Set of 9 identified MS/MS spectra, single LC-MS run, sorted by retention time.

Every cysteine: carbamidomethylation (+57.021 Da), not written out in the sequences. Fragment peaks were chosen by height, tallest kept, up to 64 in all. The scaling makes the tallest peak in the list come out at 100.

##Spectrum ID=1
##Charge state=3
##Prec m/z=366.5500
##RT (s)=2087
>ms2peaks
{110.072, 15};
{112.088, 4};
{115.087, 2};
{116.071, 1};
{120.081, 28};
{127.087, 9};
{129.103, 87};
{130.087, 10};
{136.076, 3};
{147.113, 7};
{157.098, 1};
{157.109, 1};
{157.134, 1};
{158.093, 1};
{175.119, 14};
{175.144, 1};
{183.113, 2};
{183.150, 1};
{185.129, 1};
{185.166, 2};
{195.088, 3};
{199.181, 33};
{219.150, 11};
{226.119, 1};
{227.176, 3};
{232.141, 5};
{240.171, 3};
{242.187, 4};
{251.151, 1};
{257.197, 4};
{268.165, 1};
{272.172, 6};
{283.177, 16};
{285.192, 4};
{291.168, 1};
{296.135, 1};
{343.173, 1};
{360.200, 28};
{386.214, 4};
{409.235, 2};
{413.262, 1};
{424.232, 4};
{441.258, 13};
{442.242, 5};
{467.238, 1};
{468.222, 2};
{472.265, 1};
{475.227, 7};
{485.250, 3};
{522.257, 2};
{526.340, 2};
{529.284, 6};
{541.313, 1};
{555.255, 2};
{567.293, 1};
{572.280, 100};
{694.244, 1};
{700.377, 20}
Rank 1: (+43.01)-LLKKPDQGR (90%)
PTMs: carbamylation on the N-terminus
Elemental formula: C47H84N16O14
Matched intensity: 56%
Protein match: Vacuolar protein sorting-associated protein 35 (VPS35, Q96QK1)
Order not fixed by the main ion series: L2-K3
Peak identities: immonium R-NH3 at 112.088, a1+ at 129.103, b1+ at 157.098, y1-H2O+ at 157.109, y1-NH3+ at 158.093, y1+ at 175.119, y2+ at 232.141, a2+ at 242.187, KK internal at 257.197, y3-NH3+ at 343.173, y3+ at 360.200, y4+ at 475.227, y5-NH3+ at 555.255, y5+ at 572.280, y6+ at 700.377

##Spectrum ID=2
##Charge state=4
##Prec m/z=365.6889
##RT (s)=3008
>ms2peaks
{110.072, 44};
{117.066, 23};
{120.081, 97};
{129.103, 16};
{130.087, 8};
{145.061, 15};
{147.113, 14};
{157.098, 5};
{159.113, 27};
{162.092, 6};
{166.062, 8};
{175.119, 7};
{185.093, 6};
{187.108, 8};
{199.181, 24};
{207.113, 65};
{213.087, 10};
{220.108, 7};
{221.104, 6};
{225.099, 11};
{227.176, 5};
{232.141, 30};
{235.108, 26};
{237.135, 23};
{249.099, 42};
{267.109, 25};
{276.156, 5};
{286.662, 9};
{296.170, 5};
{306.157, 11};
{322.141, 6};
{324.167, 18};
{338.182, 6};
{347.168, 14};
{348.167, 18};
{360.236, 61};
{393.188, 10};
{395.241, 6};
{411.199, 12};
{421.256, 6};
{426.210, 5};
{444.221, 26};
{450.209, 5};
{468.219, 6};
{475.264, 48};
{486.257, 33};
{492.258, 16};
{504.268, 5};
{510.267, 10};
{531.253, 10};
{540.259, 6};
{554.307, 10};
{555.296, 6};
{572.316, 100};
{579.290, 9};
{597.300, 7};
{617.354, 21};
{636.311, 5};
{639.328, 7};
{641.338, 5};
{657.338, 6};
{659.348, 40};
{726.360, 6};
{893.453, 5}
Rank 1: GSVHSVSFSPDGRK (99%)
PTMs: none
Elemental formula: C62H98N20O21
Matched intensity: 65%
Protein match: Periodic tryptophan protein 2 homolog (PWP2, Q15269)
Order not fixed by the main ion series: G1-S2, V3-S5, S7-F8, G12-R13
Peak identities: immonium H at 110.072, a2+ at 117.066, immonium F at 120.081, y1-H2O+ at 129.103, y1-NH3+ at 130.087, b2+ at 145.061, y1+ at 147.113, SP-CO internal at 157.098, SV-CO internal at 159.113, SP internal at 185.093, SV internal at 187.108, SF-CO internal at 207.113, PD internal at 213.087, HS internal at 225.099, SF internal at 235.108, VH internal at 237.135, y5++ at 286.662, SVH-H2O internal at 306.157, SFS internal at 322.141, SVH internal at 324.167, y3+ at 360.236, SVHS internal at 411.199, PDGR internal at 426.210, b5-H2O+ at 450.209, b5+ at 468.219, y4+ at 475.264, y5-H2O+ at 554.307, y5+ at 572.316, b7-H2O+ at 636.311, y6-H2O+ at 641.338, y6+ at 659.348, y8+ at 893.453

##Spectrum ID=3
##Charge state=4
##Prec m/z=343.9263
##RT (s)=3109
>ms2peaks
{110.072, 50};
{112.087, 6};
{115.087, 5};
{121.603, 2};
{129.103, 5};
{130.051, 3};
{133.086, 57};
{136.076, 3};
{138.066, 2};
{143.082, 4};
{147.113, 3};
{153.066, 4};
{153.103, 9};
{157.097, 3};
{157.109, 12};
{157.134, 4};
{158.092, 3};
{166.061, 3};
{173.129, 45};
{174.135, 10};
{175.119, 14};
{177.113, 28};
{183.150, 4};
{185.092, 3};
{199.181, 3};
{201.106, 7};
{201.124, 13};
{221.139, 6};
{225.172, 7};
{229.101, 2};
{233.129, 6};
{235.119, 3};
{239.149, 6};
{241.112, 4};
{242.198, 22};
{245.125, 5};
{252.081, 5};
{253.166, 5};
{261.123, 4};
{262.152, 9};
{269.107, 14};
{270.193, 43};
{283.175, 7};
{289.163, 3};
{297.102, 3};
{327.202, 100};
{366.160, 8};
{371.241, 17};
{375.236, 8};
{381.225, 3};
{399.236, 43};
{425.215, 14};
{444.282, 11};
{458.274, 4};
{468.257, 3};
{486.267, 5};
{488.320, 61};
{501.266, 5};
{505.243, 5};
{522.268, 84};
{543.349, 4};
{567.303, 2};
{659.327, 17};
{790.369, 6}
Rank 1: RIESPMHPYSR (99%)
PTMs: none
Elemental formula: C59H93N19O17S
Matched intensity: 50%
Protein match: ATP-dependent zinc metalloprotease YME1L1 (YME1L1, Q96TA2)
Order not fixed by the main ion series: R1-I2
Peak identities: immonium H at 110.072, immonium R-NH3 at 112.087, immonium Y at 136.076, SP-CO internal at 157.097, y1-H2O+ at 157.109, y1-NH3+ at 158.092, y1+ at 175.119, SP internal at 185.092, PM-CO internal at 201.106, PM internal at 229.101, PY-CO internal at 233.129, HP internal at 235.119, MH-CO internal at 241.112, a2+ at 242.198, y2-NH3+ at 245.125, b2-NH3+ at 253.166, PY internal at 261.123, y2+ at 262.152, MH internal at 269.107, b2+ at 270.193, PMH internal at 366.160, a3+ at 371.241, b3-H2O+ at 381.225, b3+ at 399.236, y3+ at 425.215, a4+ at 458.274, b4-H2O+ at 468.257, b4+ at 486.267, y4-NH3+ at 505.243, y4+ at 522.268, y5+ at 659.327, y6+ at 790.369

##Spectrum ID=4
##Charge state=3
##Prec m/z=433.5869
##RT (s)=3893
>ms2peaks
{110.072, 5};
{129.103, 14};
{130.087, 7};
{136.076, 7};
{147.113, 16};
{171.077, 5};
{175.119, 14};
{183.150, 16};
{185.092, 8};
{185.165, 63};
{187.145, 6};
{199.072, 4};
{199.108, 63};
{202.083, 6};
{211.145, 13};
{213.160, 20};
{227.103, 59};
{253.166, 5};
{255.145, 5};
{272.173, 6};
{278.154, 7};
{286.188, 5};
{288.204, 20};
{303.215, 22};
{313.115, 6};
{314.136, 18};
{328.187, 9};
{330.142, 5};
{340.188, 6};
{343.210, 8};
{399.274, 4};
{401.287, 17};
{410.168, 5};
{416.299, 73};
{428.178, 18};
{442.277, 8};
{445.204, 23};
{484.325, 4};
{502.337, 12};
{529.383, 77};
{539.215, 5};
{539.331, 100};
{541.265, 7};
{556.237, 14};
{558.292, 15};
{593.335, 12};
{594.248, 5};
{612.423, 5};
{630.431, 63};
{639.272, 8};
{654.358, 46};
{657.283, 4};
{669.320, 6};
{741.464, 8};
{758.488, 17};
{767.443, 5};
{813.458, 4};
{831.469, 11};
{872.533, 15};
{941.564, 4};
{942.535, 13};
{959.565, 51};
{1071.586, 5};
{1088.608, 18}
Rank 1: LPESNQTLLRK (99%)
PTMs: none
Elemental formula: C56H99N17O18
Matched intensity: 59%
Protein match: Tubulin-specific chaperone D (TBCD, Q9BTW9)
Order not fixed by the main ion series: none
Peak identities: y1-H2O+ at 129.103, y1-NH3+ at 130.087, y1+ at 147.113, a2+ at 183.150, PE-CO internal at 199.108, SN internal at 202.083, b2+ at 211.145, PE internal at 227.103, y2-NH3+ at 286.188, y2+ at 303.215, PES internal at 314.136, SNQ internal at 330.142, b3+ at 340.188, y3-NH3+ at 399.274, y3+ at 416.299, PESN internal at 428.178, TLLR internal at 484.325, y4+ at 529.383, b5+ at 541.265, PESNQ internal at 556.237, y10++ at 593.335, y5-H2O+ at 612.423, y5+ at 630.431, PESNQT internal at 657.283, b6+ at 669.320, y6-NH3+ at 741.464, y6+ at 758.488, y7+ at 872.533, y8-NH3+ at 942.535, y8+ at 959.565, y9-NH3+ at 1071.586, y9+ at 1088.608

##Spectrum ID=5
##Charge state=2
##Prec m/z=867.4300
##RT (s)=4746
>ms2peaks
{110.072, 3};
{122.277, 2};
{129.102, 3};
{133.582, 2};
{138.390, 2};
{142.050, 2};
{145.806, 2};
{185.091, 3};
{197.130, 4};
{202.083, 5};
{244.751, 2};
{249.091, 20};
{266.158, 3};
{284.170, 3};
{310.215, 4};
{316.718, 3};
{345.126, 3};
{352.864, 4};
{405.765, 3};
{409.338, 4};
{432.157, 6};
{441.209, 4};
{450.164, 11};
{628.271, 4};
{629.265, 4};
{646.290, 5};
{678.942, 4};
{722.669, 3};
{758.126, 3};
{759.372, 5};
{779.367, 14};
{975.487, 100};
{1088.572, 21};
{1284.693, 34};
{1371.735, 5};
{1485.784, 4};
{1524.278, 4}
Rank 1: M(+15.99)TNSPVLPVGSTTNGSR (90%)
PTMs: oxidation on M1
Elemental formula: C70H120N22O27S
Matched intensity: 81%
Protein match: Zinc finger E-box-binding homeobox 1 (ZEB1, P37275)
Order not fixed by the main ion series: M1-T2, P5-V6, P8-V9, G10-R17
Peak identities: b2-CH4SO+ at 185.091, PV internal at 197.130, NS internal at 202.083, b2+ at 249.091, PVL internal at 310.215, b3-H2O+ at 345.126, b4-H2O+ at 432.157, b4+ at 450.164, b6-H2O+ at 628.271, b6-NH3+ at 629.265, b6+ at 646.290, b7+ at 759.372, y8+ at 779.367, y10+ at 975.487, y11+ at 1088.572, y13+ at 1284.693, y14+ at 1371.735

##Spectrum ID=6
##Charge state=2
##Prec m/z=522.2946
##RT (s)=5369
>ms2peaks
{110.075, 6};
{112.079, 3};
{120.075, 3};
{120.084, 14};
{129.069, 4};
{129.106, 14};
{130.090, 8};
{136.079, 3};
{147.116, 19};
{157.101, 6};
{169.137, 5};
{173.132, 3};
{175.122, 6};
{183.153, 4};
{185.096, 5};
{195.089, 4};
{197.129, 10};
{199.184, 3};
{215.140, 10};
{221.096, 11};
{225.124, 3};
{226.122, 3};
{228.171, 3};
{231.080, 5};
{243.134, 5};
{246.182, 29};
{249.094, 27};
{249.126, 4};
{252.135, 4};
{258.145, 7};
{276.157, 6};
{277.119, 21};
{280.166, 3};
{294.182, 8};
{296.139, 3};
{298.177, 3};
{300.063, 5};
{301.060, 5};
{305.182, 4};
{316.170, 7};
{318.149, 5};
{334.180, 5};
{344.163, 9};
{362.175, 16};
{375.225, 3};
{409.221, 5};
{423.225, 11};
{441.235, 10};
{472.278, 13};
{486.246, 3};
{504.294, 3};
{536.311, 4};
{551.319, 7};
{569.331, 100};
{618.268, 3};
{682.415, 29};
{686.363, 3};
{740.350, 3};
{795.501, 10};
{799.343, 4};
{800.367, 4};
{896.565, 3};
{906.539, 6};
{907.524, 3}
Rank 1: M(+15.99)TILPPVEK (99%)
PTMs: oxidation on M1
Elemental formula: C47H82N10O14S
Matched intensity: 52%
Protein match: Alanine aminotransferase 2 (GPT2, Q8TD30)
Order not fixed by the main ion series: M1-T2, E8-K9
Peak identities: PV internal at 197.129, TI internal at 215.140, a2+ at 221.096, b2-H2O+ at 231.080, b2+ at 249.094, y2-H2O+ at 258.145, y2+ at 276.157, PPV internal at 294.182, b3-CH4SO+ at 298.177, a3+ at 334.180, b3-H2O+ at 344.163, b3+ at 362.175, y3+ at 375.225, PPVE internal at 423.225, y4+ at 472.278, y5-H2O+ at 551.319, y5+ at 569.331, y6+ at 682.415, y7+ at 795.501

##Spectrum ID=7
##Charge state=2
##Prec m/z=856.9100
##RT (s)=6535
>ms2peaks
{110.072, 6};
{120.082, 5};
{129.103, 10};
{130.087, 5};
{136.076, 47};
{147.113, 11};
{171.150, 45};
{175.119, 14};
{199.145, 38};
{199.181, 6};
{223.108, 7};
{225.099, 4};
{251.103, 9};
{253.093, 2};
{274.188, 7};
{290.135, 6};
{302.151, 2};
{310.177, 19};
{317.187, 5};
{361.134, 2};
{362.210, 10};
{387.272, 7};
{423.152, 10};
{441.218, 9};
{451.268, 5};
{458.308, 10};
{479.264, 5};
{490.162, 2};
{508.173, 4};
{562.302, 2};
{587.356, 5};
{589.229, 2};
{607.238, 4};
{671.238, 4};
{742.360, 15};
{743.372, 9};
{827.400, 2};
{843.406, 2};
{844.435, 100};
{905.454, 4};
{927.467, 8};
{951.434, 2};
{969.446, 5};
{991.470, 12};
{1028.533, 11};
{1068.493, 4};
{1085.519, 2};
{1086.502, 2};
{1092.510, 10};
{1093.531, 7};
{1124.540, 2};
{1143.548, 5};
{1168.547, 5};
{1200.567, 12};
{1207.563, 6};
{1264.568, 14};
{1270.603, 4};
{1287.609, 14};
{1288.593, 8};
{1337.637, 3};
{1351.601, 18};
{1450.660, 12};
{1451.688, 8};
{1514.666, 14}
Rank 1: VVYSGDTM(+15.99)PCEALVR (90%)
PTMs: oxidation on M8
Elemental formula: C72H117N19O25S2
Matched intensity: 64%
Protein match: Zinc phosphodiesterase ELAC protein 2 (ELAC2, Q9BQ52)
Order not fixed by the main ion series: G5-D6, P9-C10
Peak identities: immonium Y at 136.076, a2+ at 171.150, y1+ at 175.119, b2+ at 199.145, YS-CO internal at 223.108, YS internal at 251.103, y2+ at 274.188, SGDT internal at 361.134, b3+ at 362.210, y3+ at 387.272, YSGD internal at 423.152, y4+ at 458.308, y5+ at 587.356, y7+ at 844.435, y8+ at 991.470, y9+ at 1092.510, y10-CH4SO+ at 1143.548, y11-CH4SO+ at 1200.567, y11+ at 1264.568, y12-CH4SO+ at 1287.609, y12+ at 1351.601, y13-CH4SO+ at 1450.660, y13+ at 1514.666

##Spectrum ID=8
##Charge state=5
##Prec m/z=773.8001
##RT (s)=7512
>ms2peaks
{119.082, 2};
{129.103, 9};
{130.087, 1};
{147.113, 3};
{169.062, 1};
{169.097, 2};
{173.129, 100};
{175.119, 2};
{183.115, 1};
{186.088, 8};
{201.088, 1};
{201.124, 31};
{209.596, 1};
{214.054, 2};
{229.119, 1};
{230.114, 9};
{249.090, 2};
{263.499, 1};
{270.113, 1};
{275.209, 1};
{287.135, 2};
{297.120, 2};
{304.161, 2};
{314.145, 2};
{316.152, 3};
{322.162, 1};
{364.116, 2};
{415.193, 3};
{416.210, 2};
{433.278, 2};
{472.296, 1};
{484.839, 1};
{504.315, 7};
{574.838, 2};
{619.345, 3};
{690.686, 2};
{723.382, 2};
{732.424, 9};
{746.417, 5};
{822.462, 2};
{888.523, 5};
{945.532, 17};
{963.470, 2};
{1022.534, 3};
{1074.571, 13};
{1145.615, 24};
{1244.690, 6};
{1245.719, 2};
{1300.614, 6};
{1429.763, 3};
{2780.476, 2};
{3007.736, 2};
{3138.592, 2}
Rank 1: SLDGAAAVDSADRSPRPTSAPAITQGQVAEGGVLDASAKK (90%)
PTMs: none
Elemental formula: C161H270N50O60
Matched intensity: 84%
Protein match: Protein 4.1 (EPB41, P11171)
Order not fixed by the main ion series: S1-L2, G4-D9, S10-A20, P21-Q25, G26-Q27, G32-V33, S37-A38
Peak identities: y1-H2O+ at 129.103, y1-NH3+ at 130.087, y1+ at 147.113, AP internal at 169.097, a2+ at 173.129, b2-H2O+ at 183.115, QG internal at 186.088, AE internal at 201.088, b2+ at 201.124, LD internal at 229.119, TQ internal at 230.114, y2+ at 275.209, TQG internal at 287.135, QGQ internal at 314.145, b3+ at 316.152, TQGQ internal at 415.193, y4+ at 433.278, y5+ at 504.315, y6+ at 619.345, y7+ at 732.424, y9+ at 888.523, y10+ at 945.532, b20++ at 963.470, y31+++ at 1022.534, y11+ at 1074.571, y12+ at 1145.615, y13+ at 1244.690, y15+ at 1429.763

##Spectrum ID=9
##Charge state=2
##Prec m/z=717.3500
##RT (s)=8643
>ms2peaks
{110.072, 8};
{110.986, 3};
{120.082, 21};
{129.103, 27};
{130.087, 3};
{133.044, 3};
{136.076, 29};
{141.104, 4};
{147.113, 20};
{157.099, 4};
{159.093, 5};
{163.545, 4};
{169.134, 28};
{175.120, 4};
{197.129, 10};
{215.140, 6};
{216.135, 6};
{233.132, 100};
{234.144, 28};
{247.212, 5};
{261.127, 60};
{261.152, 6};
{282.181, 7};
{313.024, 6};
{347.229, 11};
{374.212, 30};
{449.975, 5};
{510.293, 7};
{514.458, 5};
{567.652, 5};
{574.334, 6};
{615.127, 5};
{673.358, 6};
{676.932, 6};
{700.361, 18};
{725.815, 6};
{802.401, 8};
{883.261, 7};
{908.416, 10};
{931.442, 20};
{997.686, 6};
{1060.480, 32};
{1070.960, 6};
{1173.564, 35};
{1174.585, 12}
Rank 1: M(+15.99)LLEEEYYLSK (99%)
PTMs: oxidation on M1
Elemental formula: C65H100N12O22S
Matched intensity: 67%
Protein match: Deubiquitinase MYSM1 (MYSM1, Q5VVJ2)
Order not fixed by the main ion series: M1-L2
Peak identities: y1-H2O+ at 129.103, y1-NH3+ at 130.087, immonium Y at 136.076, y1+ at 147.113, b2-CH4SO+ at 197.129, y2-H2O+ at 216.135, a2+ at 233.132, y2+ at 234.144, b2+ at 261.127, y3+ at 347.229, b3+ at 374.212, y4+ at 510.293, y5+ at 673.358, y6+ at 802.401, y7+ at 931.442, y8+ at 1060.480, y9+ at 1173.564

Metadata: The biological source of the sample is Homo sapiens. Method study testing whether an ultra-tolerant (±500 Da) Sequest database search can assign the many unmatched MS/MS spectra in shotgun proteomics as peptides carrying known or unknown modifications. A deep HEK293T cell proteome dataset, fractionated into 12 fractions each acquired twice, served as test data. The sample: strain: HEK293T; material: cells; method: Q Exactive, data-dependent MS/MS. Digestion enzyme: trypsin. Spectra were acquired by HCD fragmentation.